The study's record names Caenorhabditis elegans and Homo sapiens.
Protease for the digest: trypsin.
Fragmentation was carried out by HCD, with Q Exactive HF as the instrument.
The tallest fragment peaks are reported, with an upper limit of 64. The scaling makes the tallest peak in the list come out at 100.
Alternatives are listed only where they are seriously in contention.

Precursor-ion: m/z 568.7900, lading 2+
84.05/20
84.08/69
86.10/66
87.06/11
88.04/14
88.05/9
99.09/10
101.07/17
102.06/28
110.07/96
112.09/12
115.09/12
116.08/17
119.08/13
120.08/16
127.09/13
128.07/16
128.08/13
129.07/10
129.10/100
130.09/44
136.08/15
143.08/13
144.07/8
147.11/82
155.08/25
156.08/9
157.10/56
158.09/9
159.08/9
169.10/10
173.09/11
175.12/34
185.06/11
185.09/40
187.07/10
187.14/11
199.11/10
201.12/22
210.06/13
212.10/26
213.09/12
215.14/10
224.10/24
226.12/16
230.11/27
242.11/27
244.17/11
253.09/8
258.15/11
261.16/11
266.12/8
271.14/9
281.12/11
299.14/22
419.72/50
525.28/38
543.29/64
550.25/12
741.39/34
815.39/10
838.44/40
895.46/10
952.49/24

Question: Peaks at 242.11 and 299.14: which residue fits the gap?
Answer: The match is glycine (G): gap 57.03, residue mass 57.02.

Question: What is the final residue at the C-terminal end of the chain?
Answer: K, lysine.

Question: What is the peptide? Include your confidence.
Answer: SPGGPPTPGGANK
Reliability: 99%

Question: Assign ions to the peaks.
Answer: 147.11 [y1], 261.16 [y2], 543.29 [y6], 741.39 [y8], 838.44 [y9], 419.72 [y9(2+)], 895.46 [y10], 952.49 [y11], 525.28 [y12(2+)], 185.09 [b2], 242.11 [b3], 299.14 [b4], 129.10 [y1-H2O], 130.09 [y1-NH3], 224.10 [b3-H2O], 281.12 [b4-H2O], 157.10 [a2], 271.14 [a4], 212.10 [int. PGG], 84.08 [imm K-NH3], 87.06 [imm N]